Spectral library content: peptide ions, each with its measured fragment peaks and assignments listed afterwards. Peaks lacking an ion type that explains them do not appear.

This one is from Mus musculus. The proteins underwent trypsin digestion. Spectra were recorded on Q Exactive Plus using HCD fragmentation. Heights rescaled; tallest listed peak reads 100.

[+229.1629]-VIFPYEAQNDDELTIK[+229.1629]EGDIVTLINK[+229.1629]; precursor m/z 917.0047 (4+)
[101.071, 6] "imm(Q)",[102.055, 9] "imm(E)",[120.080, 10] "imm(F)",[136.075, 6] "imm(Y)",[183.112, 4] "internal-VT-18",[187.143, 13] "internal-LT-28",[200.102, 11] "internal-AQ",[201.122, 6] "internal-VT",[215.138, 11] "internal-LT",[230.076, 7] "internal-ND",
[230.169, 76] "intact tag",[233.127, 6] "internal-PY-28",[245.075, 6] "internal-DE",[261.122, 6] "internal-PY",[301.242, 12] "a1",[329.237, 33] "b1",[345.102, 6] "internal-NDD",[376.274, 37] "y1",[390.164, 15] "internal-PYE",[414.326, 4] "a2",
[442.320, 51] "b2",[473.289, 9] "y2-17",[474.144, 4] "internal-NDDE",[490.316, 89] "y2",[561.394, 6] "a3",[572.393, 6] "internal-TIK[+229.1629]",[589.388, 100] "b3",[603.399, 66] "y3",[659.352, 19] "internal-K[+229.1629]EGD",[716.482, 18] "y4",
[817.529, 27] "y5",[821.505, 4] "a5",[844.516, 4] "y11^2",[845.019, 5] "y11^2 M+1",[849.502, 24] "b5",[901.058, 5] "y12^2",[950.548, 4] "a6",[951.577, 7] "y13^2",[952.083, 11] "y13^2 M+1",[978.543, 32] "b6",
[1008.121, 4] "y14^2",[1049.581, 16] "b7",[1177.639, 9] "b8"
Certainty: secure

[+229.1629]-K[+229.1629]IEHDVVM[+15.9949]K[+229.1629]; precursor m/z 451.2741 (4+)
[110.071, 46] "imm(H)",[230.159, 6] "y2-64^2",[230.169, 37] "intact tag",[253.092, 3] "internal-HD",[262.158, 3] "y2^2",[279.693, 5] "y3-64^2",[294.217, 4] "b1^2",[311.692, 3] "y3^2",[322.875, 29] "b4^3",[350.757, 6] "b2^2",
[361.217, 75] "b5^3",[376.274, 35] "y1",[394.240, 5] "b6^3",[415.279, 72] "b3^2",[435.275, 4] "precursor-64^4",[435.527, 3] "precursor-64^4 M+1",[459.311, 48] "y2-64",[483.809, 21] "b4^2",[523.309, 17] "y2",[541.322, 100] "b5^2",
[558.379, 21] "y3-64",[590.855, 8] "b6^2",[622.377, 5] "y3"
Certainty: secure

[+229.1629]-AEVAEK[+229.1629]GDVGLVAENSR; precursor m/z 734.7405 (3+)
[112.087, 6] "imm(R-17)",[158.092, 13] "y1-17",[175.119, 56] "y1",[230.170, 100] "intact tag",[245.124, 7] "y2-17",[262.150, 18] "y2",[273.212, 11] "a1",[301.207, 16] "b1",[359.167, 9] "y3-17",[376.193, 18] "y3",
[402.255, 8] "a2",[430.249, 30] "b2",[529.317, 14] "b3",[543.831, 7] "b6^2",[576.273, 7] "y5",[600.353, 13] "b4",[629.854, 55] "b8^2",[675.338, 7] "y6",[679.388, 8] "b9^2",[707.898, 21] "b10^2",
[729.399, 18] "b5",[737.413, 8] "y12^2",[764.440, 20] "b11^2",[764.942, 21] "b11^2 M+1",[813.974, 9] "b12^2",[814.477, 13] "b12^2 M+1",[845.444, 11] "y8",[944.513, 26] "y9",[1116.561, 7] "y11"
Certainty: secure

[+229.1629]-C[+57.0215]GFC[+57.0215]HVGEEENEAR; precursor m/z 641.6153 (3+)
[102.055, 7] "imm(E)",[110.072, 100] "imm(H)",[112.087, 4] "imm(R-17)",[120.081, 8] "imm(F)",[133.043, 13] "imm(C(cam))",[158.092, 7] "y1-17",[175.119, 40] "y1",[187.071, 3] "internal-GE",[229.129, 3] "y2-17",[230.170, 25] "intact tag",
[244.093, 3] "internal-EN",[246.156, 18] "y2",[390.201, 5] "b1",[446.193, 13] "b5^2",[447.222, 12] "b2",[489.241, 5] "y4",[524.240, 3] "b7^2",[566.296, 11] "a3",[594.291, 25] "b3",[618.285, 5] "y5",
[726.326, 18] "a4",[747.326, 8] "y6",[754.321, 38] "b4",[876.370, 4] "y7",[891.378, 4] "b5",[933.390, 39] "y8",[1032.457, 12] "y9"
Certainty: secure

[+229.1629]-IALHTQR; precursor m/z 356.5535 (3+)
[110.071, 100] "imm(H)",[112.087, 4] "imm(R-17)",[158.092, 4] "y1-17",[175.118, 26] "y1",[230.112, 6] "internal-TQ",[230.169, 16] "intact tag",[239.113, 4] "internal-HT",[262.139, 15] "y4-18^2",[271.144, 8] "y4^2",[285.165, 1] "y2-18",
[286.149, 3] "y2-17",[303.176, 9] "y2",[315.258, 13] "a1",[332.719, 2] "b4^2",[343.252, 39] "b1",[350.550, 16] "precursor-18^3",[367.171, 1] "internal-HTQ",[386.213, 2] "y3-18",[386.294, 8] "a2",[387.196, 1] "y3-17",
[404.223, 40] "y3",[414.289, 75] "b2",[499.378, 8] "a3",[523.272, 7] "y4-18",[527.373, 28] "b3",[541.281, 11] "y4",[707.386, 1] "y6-18",[725.403, 2] "y6"
Certainty: secure